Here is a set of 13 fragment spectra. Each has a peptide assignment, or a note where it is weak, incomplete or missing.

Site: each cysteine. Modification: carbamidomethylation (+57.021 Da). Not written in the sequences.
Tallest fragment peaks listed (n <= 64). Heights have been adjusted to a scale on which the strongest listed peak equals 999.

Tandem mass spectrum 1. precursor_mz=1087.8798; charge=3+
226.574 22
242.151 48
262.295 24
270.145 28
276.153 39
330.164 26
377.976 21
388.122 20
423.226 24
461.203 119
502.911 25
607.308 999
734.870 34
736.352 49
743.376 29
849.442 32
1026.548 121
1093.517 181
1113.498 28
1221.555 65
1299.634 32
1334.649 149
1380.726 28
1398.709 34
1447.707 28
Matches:
1) ALGLEADKDIADSVSLSELIQDELEPSFEK (prob. 0.90)
Error: -0.4 ppm
Intensity explained: 92%
Backbone bonds with an ion: 14 of 29
Fragment annotation:
242.15: b3
276.15: y2
330.16: internal-LSE
423.23: y3
461.20: internal-EPSF
607.31: y5
734.87: b15-NH3^2
736.35: y6
743.38: b15^2
849.44: y7
1026.55: b10
1093.52: y9
1221.56: y10
1299.63: b13
1334.65: y11
1380.73: b14-H2O
1398.71: b14
1447.71: y12

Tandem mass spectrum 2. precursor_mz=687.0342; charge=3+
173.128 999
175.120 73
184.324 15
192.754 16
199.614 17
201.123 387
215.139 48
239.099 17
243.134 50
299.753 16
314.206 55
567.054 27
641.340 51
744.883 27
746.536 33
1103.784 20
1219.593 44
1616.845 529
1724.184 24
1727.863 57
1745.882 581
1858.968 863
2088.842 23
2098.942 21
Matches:
1) SILEGAIRPWTGHFATFR (prob. 0.90)
Error: +0.4 ppm
Intensity explained: 94%
Backbone bonds with an ion: 6 of 17
Fragment annotation:
173.13: a2
175.12: y1
201.12: b2
215.14: internal-LE-CO
243.13: internal-LE
314.21: b3
641.34: y5
1219.59: y10
1616.85: y14
1727.86: y15-H2O
1745.88: y15
1858.97: y16

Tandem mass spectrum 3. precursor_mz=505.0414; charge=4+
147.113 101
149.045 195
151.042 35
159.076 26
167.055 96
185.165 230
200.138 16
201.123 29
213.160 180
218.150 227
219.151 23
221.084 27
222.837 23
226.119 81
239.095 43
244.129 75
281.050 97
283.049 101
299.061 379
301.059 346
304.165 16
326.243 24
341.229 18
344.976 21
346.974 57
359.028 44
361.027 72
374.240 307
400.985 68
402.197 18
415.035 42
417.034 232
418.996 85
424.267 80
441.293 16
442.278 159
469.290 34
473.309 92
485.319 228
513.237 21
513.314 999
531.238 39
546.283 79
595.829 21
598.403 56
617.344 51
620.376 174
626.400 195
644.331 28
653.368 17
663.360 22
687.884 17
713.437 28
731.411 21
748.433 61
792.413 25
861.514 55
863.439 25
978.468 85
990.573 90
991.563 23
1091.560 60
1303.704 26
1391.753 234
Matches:
1) RLATALSADKEIQFVGVAK (prob. 0.99)
Error: -0.1 ppm
Intensity explained: 52%
Backbone bonds with an ion: 14 of 18
Fragment annotation:
147.11: y1
159.08: internal-SA
200.14: y2-H2O
201.12: y2-NH3
218.15: y2
244.13: internal-DK
304.17: internal-FVG
341.23: b3
374.24: y4
402.20: internal-SADK
424.27: b4-H2O
442.28: b4
473.31: y5
485.32: a5
513.31: b5
598.40: a6
617.34: y11^2
620.38: y6
626.40: b6
713.44: b7
731.41: y7-NH3
748.43: y7
861.51: y8
990.57: y9
1391.75: y13

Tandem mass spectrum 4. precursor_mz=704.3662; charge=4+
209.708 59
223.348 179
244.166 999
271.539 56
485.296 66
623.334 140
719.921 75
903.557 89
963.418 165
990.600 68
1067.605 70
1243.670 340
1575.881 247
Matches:
1) NREFSAEEYIHQVLERIEVVEPK (prob. 0.60)
2) another sequence or form (prob. 0.40)
Fragment annotation:
244.17: y2
485.30: y8^2
719.92: y12^2
963.42: b8
1575.88: y13

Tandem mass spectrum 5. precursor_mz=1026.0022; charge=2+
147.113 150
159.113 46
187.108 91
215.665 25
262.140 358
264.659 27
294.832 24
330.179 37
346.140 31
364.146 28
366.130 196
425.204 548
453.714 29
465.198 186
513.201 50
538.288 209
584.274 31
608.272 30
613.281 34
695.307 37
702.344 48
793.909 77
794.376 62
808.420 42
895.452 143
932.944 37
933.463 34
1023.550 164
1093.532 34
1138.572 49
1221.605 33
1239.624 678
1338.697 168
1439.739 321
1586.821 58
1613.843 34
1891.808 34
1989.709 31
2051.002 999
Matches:
1) VSYDFTVTDKSGNVIYDK (prob. 0.99)
Error: +0.2 ppm
Intensity explained: 89%
Backbone bonds with an ion: 13 of 17
Fragment annotation:
147.11: y1
159.11: a2
187.11: b2
262.14: y2
366.13: internal-SYD
425.20: y3
465.20: b4
513.20: internal-SYDF
538.29: y4
695.31: b6-H2O
793.91: y14^2
794.38: b7-H2O
808.42: y7
895.45: y8
1023.55: y9
1138.57: y10
1221.61: y11-H2O
1239.62: y11
1338.70: y12
1439.74: y13
1586.82: y14
2051.00: precursor

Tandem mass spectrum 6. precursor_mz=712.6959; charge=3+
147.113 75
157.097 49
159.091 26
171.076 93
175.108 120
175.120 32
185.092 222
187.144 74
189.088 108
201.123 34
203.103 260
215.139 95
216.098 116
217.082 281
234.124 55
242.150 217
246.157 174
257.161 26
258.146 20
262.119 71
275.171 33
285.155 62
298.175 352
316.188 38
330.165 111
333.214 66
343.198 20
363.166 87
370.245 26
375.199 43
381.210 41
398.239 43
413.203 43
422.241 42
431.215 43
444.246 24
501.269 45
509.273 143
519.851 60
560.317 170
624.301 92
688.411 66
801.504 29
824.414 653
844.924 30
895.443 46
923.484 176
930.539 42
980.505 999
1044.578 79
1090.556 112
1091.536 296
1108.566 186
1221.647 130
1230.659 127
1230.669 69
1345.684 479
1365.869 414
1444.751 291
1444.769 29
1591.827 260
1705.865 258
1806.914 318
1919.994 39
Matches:
1) TDITNFVDWNELKGKEAR (prob. 0.99)
Error: +0.5 ppm
Intensity explained: 36%
Backbone bonds with an ion: 15 of 17
Fragment annotation:
159.09: imm(W)
175.12: y1
189.09: a2
217.08: b2
246.16: y2
330.17: b3
363.17: internal-TNF
375.20: y3
413.20: b4-H2O
431.22: b4
560.32: y5
688.41: y6
801.50: y7
844.92: y14-NH3^2
895.44: y15-NH3^2
930.54: y8
1044.58: y9
1230.66: y10
1345.68: y11
1444.75: y12
1591.83: y13
1705.87: y14
1806.91: y15
1919.99: y16

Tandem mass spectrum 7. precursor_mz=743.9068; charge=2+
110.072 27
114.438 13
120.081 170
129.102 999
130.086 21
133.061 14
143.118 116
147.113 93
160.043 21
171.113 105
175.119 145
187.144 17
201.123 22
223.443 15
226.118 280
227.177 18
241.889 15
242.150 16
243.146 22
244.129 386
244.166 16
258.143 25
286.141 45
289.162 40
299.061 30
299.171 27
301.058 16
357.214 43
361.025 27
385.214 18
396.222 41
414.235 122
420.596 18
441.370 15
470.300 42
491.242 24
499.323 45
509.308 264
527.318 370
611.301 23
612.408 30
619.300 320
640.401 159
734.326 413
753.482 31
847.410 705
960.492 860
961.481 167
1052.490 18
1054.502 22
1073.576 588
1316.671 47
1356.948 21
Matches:
1) GLDKLLIDQAMNR (prob. 0.99)
Error: +1.1 ppm
Intensity explained: 69%
Backbone bonds with an ion: 10 of 12
Fragment annotation:
143.12: a2
171.11: b2
175.12: y1
227.18: internal-LL
244.13: internal-DK
258.14: a3
286.14: b3
289.16: y2
357.21: internal-LDK
396.22: b4-H2O
414.24: b4
470.30: internal-LDKL
491.24: y4
499.32: a5
509.31: b5-H2O
527.32: b5
612.41: a6
619.30: y5
640.40: b6
734.33: y6
753.48: b7
847.41: y7
960.49: y8
1073.58: y9

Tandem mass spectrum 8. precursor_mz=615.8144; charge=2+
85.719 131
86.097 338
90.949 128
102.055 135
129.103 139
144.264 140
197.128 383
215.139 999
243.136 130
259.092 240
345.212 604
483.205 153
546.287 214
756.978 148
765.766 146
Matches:
1) EIEEAISNPTK (prob. 0.90)
Error: +0.2 ppm
Intensity explained: 73%
Backbone bonds with an ion: 3 of 10
Fragment annotation:
86.10: imm(L/I)
102.06: a1
129.10: y1-H2O
215.14: a2
243.14: b2
259.09: internal-EE
345.21: y3
483.21: b4-H2O
546.29: y5

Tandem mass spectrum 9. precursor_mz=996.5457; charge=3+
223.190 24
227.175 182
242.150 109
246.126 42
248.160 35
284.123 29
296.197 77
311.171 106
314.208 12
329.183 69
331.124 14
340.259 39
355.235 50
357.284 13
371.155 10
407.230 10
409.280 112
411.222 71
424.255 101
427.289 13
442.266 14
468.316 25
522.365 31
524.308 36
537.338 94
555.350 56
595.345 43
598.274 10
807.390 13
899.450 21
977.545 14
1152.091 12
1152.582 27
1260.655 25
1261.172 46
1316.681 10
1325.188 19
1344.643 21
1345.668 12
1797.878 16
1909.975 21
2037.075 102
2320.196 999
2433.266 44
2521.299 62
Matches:
1) IILQSIPADSQVTNVRFEGPNIALYTK (prob. 0.90)
Error: +0.8 ppm
Intensity explained: 75%
Backbone bonds with an ion: 10 of 26
Fragment annotation:
227.18: b2
242.15: internal-LQ
248.16: y2
284.12: internal-PAD
311.17: internal-LQS-H2O
329.18: internal-LQS
331.12: internal-DSQ
340.26: b3
355.24: internal-ILQ
371.16: internal-PADS
411.22: y3
442.27: internal-ILQS
468.32: b4
524.31: y4
537.34: b5-H2O
555.35: b5
595.35: y5
1152.09: y21-NH3^2
1260.66: y23^2
2037.08: y18
2320.20: y21
2433.27: y22

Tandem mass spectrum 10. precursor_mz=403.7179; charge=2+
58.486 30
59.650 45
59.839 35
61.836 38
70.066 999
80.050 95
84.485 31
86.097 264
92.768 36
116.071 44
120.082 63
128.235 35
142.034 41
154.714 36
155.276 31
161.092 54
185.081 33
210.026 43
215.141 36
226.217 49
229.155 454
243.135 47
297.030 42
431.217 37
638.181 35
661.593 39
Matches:
1) STLEFPL (prob. 0.85)
2) another sequence or form (prob. 0.15)
Error: -1.1 ppm
Intensity explained: 73%
Backbone bonds with an ion: 2 of 6
Fragment annotation:
70.07: imm(P)
86.10: imm(L/I)
120.08: imm(F)
161.09: a2
215.14: internal-TL
229.16: y2
243.14: internal-LE
431.22: b4

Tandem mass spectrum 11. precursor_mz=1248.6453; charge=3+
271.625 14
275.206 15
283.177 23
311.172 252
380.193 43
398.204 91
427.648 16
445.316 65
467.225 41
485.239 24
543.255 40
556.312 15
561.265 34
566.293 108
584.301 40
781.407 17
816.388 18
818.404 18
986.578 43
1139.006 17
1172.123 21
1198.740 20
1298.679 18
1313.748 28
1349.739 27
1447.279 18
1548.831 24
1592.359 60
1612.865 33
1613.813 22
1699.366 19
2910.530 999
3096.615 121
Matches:
1) SYPNVSSVPDQIDIVDVFRPSDDVLPVVMDAVKK (prob. 0.90)
Error: +0.3 ppm
Intensity explained: 82%
Backbone bonds with an ion: 10 of 33
Fragment annotation:
275.21: y2
311.17: internal-PNV
398.20: internal-PNVS
445.32: y4
485.24: internal-PNVSS
543.26: b5-H2O
561.27: b5
816.39: b8-H2O
986.58: y9
1198.74: y11
1313.75: y12
1349.74: y24^2
1447.28: y26-NH3^2
1548.83: y28^2
1592.36: y29^2
1612.87: y15
2910.53: y26
3096.62: y28

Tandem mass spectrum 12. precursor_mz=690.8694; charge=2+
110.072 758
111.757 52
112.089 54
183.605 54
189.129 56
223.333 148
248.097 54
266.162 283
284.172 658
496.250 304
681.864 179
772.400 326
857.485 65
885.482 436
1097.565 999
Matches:
1) RMEILEIPDHK (prob. 0.90)
Error: +0.8 ppm
Intensity explained: 91%
Backbone bonds with an ion: 3 of 10
Fragment annotation:
110.07: imm(H)
266.16: y2-H2O
284.17: y2
496.25: y4
681.86: precursor-H2O^2
772.40: b6
857.49: a7
885.48: b7
1097.57: b9

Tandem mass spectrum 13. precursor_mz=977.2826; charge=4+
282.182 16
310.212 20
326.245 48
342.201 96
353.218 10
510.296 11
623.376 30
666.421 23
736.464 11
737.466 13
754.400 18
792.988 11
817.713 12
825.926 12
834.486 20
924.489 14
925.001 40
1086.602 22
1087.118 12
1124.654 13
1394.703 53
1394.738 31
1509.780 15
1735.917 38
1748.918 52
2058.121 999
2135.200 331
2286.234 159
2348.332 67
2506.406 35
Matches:
1) ILDPIAIKEIDDNGLDIPLVVTNMTRPDSMTVIKR (prob. 0.90)
Error: +0.2 ppm
Intensity explained: 68%
Backbone bonds with an ion: 10 of 34
Fragment annotation:
282.18: internal-PIA
310.21: internal-PLV
342.20: b3
623.38: b6
736.46: b7
754.40: b14^2
834.49: y7
924.49: y16^2
925.00: b17^2
1735.92: b16
1748.92: y15
2058.12: y18
2286.23: y20

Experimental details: The sample material stems from Nitrososphaera viennensis EN76. Digestion was done with trypsin. MS instrument: Q Exactive Plus. Fragment m/z values are singly charged equivalents where a charge could be assigned, and as recorded otherwise.